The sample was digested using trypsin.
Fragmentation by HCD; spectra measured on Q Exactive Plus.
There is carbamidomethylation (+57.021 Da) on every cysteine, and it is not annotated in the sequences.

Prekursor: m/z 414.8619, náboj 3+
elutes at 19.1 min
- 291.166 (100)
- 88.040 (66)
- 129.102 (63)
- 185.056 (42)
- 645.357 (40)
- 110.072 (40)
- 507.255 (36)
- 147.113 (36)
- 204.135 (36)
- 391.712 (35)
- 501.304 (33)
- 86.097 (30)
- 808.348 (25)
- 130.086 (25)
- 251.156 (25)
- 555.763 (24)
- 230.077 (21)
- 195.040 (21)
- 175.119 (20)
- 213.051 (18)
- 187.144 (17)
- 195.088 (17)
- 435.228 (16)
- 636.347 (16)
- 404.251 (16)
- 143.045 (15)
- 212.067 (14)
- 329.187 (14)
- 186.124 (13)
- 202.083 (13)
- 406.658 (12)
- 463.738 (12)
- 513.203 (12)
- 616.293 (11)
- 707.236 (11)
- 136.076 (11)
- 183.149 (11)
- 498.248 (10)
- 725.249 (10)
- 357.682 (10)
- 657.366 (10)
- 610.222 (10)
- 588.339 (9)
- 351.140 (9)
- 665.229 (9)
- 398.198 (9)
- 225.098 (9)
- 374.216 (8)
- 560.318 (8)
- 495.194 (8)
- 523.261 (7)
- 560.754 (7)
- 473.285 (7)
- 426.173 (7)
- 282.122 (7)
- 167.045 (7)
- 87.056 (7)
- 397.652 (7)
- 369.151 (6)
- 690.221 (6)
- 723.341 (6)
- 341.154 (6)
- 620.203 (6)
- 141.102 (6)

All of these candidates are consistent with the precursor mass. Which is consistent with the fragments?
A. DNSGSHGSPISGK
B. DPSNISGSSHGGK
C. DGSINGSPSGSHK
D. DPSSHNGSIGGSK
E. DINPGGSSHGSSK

DNSGSHGSPISGK, option A. The b and y ions that match come to 13 for A, 2 for B, 1 for C, 2 for D and 1 for E.

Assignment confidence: firm
Assigned peaks: 86.10 -> Imm-L/I, 87.06 -> Imm-N, 88.04 -> a1, 110.07 -> Imm-H, 129.10 -> y1-H2O, 130.09 -> y1-NH3, 147.11 -> y1, 186.12 -> y2-H2O, 195.09 -> int(HG), 202.08 -> a2, 204.14 -> y2, 212.07 -> b2-H2O, 213.05 -> b2-NH3, 225.10 -> int(SH), 230.08 -> b2, 251.16 -> y5^2, 282.12 -> int(GSH), 291.17 -> y3, 369.15 -> int(SGSH), 391.71 -> y8^2, 404.25 -> y4, 435.23 -> y9^2, 463.74 -> y10^2, 498.25 -> y11-H2O^2, 501.30 -> y5, 507.26 -> y11^2, 555.76 -> y12-NH3^2, 588.34 -> y6, 645.36 -> y7, 725.25 -> b8-NH3